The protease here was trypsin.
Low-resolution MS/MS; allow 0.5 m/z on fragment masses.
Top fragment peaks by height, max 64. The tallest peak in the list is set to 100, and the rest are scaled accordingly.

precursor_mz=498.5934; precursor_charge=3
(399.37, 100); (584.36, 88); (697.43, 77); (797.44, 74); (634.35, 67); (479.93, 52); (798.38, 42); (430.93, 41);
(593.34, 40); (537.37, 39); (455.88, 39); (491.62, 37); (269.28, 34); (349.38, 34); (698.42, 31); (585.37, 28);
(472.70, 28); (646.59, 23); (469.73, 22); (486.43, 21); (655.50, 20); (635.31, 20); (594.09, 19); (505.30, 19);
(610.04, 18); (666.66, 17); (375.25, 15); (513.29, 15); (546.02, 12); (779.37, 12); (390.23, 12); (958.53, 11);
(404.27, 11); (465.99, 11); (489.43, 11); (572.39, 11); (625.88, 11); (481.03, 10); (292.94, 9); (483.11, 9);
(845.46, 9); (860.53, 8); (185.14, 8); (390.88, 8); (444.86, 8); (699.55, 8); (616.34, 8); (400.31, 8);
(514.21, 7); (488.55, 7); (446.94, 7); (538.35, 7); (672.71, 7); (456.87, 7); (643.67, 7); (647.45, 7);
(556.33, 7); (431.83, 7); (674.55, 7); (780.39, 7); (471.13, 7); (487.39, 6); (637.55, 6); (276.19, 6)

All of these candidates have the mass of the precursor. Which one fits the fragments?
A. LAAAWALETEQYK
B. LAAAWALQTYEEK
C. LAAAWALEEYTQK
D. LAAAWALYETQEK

LAAAWALYETQEK, labeled D. Match counts for b and y ions: 9 for A, 10 for B, 9 for C and 14 for D.

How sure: firm, 99%
Peak identities:
- b2, 185.14
- y2, 276.19
- b6++, 292.94
- b7++, 349.38
- y6-H2O++, 390.23
- y6++, 399.37
- y3, 404.27
- b8++, 430.93
- y7-H2O++, 446.94
- y7++, 455.88
- b9-H2O++, 486.43
- y8++, 491.62
- y4, 505.30
- b5, 513.29
- b10++, 546.02
- b6 or y9++, 584.36
- b11++, 610.04
- y5-H2O, 616.34
- y5, 634.35
- y5 isotope, 635.31
- y11-H2O++, 646.59
- y11++, 655.50
- b12++, 674.55
- b7, 697.43
- b7 isotope, 698.42
- y6-H2O, 779.37
- y6, 797.44
- y6 isotope, 798.38
- b8, 860.53